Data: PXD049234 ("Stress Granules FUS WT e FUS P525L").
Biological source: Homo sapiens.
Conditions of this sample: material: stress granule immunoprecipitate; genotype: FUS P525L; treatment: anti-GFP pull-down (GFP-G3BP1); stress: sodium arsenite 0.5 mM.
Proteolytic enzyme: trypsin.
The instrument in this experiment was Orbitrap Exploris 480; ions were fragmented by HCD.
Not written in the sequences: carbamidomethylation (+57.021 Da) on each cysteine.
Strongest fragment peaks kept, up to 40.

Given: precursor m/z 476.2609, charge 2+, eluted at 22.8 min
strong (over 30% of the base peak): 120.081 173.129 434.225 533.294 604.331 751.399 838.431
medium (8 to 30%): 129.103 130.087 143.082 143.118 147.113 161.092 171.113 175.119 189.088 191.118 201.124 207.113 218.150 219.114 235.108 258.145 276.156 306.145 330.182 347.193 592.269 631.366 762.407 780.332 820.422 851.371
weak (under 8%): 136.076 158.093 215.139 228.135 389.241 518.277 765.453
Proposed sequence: ISFAVSEAK
Conf.: very strong, 99%
Lower-ranked matches: none
Modifications: none; Mass error: -0.1 ppm; Explained intensity: 75%; Protein match: Centrosomal protein of 152 kDa (CEP152, O94986); Residues: 899-907; Measured neutral mass: 950.507 Da; Order not shown by the fragments: none
Annotated peaks: 120.081: immonium F, 838.431: y8, 751.399: y7, 604.331: y6, 173.129: a2, 434.225: y4, 533.294: y5, 201.124: b2, 143.118: int AV-CO, 147.113: y1, 218.150: y2, 129.103: y1-H2O, 207.113: int SF-CO, 306.145: int SFA, 191.118: int FA-CO, 219.114: int FA, 258.145: y5-H2O++, 130.087: y1-NH3, 235.108: int SF, 330.182: b3-H2O, 171.113: int AV, 347.193: y3, 820.422: y8-H2O